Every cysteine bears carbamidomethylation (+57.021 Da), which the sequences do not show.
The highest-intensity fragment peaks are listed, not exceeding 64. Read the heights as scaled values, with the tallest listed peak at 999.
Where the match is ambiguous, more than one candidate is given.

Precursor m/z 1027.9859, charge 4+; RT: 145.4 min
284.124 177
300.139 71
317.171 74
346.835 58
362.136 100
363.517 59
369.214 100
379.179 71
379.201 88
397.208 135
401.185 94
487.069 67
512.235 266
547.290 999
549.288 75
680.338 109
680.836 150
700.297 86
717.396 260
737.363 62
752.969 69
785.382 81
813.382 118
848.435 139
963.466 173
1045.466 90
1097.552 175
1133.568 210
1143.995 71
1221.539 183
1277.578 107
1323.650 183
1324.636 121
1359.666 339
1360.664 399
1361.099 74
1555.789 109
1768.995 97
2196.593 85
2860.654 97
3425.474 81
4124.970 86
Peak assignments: 547.290 y5, 1360.664 y13 iso1, 1359.666 y13, 512.235 internal PEGLD, 717.396 y7, 1133.568 y11, 1323.650 b12, 284.124 internal PEG, 1097.552 b10, 963.466 y9, 680.836 y13^2 iso1, 848.435 y8, 397.208 internal PEGL, 680.338 y13^2, 1555.789 y15, 1277.578 b23^2, 401.185 internal PAMT, 1045.466 b19^2, 379.201 y3, 549.288 b10^2, 300.139 internal PAM
Top hit: APVPRPGYQMPEPDGCSSYFFGLPVPEGLDMGIPAMTK (90%)
Modifications: only the fixed ones; Matched intensity: 70%; Protein: Group XIIB secretory phospholipase A2-like protein (PLA2G12B, A0A671TP37); Taxon: Sparus aurata; Neutral mass: 4107.914 Da; Order not shown by the fragments: A1-M10, P11-E12, P13-Y19, F20-L23, P24-V25, P26-E27, G28-L29, G32-I33, P34-A35, M36-K38

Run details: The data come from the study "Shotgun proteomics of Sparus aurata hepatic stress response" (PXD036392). Source species: Sparus aurata. Digestion protease: trypsin. MS used: Q Exactive.